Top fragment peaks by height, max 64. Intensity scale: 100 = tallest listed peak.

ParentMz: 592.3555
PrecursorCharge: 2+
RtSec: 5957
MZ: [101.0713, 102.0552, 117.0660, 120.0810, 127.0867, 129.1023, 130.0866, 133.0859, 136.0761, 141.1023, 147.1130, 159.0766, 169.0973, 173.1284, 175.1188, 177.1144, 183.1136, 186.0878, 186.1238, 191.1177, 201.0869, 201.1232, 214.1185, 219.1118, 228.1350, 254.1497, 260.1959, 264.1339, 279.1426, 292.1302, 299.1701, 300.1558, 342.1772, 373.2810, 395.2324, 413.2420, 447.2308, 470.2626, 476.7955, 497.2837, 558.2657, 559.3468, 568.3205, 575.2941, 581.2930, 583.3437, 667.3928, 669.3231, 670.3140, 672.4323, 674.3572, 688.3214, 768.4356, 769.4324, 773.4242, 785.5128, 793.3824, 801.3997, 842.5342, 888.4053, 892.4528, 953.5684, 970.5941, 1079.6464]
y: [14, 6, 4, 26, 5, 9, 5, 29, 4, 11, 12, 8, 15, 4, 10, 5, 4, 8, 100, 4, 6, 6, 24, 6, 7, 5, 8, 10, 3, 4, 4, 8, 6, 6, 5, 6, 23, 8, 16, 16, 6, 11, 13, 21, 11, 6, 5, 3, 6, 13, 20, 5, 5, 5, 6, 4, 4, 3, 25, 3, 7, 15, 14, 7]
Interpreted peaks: a2 = 186.12, y7 = 842.53, b2 = 214.12, y8-H2O^2 = 476.80, y8-NH3 = 953.57, y8 = 970.59, immonium Q = 101.07, y5 = 672.43, y1 = 147.11, y4 = 559.35, y1-H2O = 129.10, internal GIIE[Carbamidomethyl] = 470.26, y2 = 260.20, y3 = 373.28, internal IIE[Carbamidomethyl] = 413.24, b3 = 342.18, y1-NH3 = 130.09, y6 = 785.51, internal QGI = 299.17
Peptide: NVQGIIE[Carbamidomethyl]ILK 0.90
PTMs: carbamidomethylation on E7
Formula: C53H94N14O16
Theoretical neutral mass: 1182.6972 Da
Mass error: -0.7 ppm
Bonds covered: 8 of 9
Source protein: Leucine-rich PPR motif-containing protein, mitochondrial (LRPPRC, P42704)
Position in protein: 454-463
Precursor neutral mass: 1182.696 Da
Order not shown by the fragments: N1-V2

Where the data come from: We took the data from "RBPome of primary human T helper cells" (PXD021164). Derived from Homo sapiens. Protease: trypsin. The fragmentation method was HCD, and the measurements were made on Q Exactive HF.